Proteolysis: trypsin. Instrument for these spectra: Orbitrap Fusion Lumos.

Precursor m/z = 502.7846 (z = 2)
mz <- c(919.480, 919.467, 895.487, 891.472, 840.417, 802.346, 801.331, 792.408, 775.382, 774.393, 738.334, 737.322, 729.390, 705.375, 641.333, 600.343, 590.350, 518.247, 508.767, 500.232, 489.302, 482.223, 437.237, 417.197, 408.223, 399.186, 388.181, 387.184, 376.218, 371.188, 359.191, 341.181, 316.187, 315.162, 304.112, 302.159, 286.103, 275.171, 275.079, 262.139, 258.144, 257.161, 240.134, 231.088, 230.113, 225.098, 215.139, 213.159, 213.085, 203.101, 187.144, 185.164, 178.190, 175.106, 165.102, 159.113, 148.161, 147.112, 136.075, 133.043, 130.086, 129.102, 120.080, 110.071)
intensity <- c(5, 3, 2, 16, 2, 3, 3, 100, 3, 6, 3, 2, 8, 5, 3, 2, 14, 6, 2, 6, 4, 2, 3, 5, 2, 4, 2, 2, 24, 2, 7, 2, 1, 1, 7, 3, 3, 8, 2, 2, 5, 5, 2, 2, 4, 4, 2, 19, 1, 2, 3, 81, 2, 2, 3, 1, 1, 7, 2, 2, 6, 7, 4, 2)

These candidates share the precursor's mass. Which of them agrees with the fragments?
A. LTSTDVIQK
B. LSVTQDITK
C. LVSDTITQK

C, that is, LVSDTITQK.

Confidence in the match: confident, 99%
What each peak is: [(147.112, "y1"), (275.171, "y2"), (376.218, "y3"), (489.302, "y4"), (590.350, "y5"), (705.375, "y6"), (792.408, "y7"), (891.472, "y8"), (213.159, "b2"), (129.102, "y1-18"), (130.086, "y1-17"), (257.161, "y2-18"), (258.144, "y2-17"), (359.191, "y3-17"), (774.393, "y7-18"), (775.382, "y7-17"), (437.237, "y8-18^2+"), (185.164, "a2"), (187.144, "int(TI-28)"), (215.139, "int(TI)"), (230.113, "int(TQ)"), (286.103, "int(SDT-18)"), (304.112, "int(SDT)"), (316.187, "int(TIT)"), (417.197, "int(SDTI)")]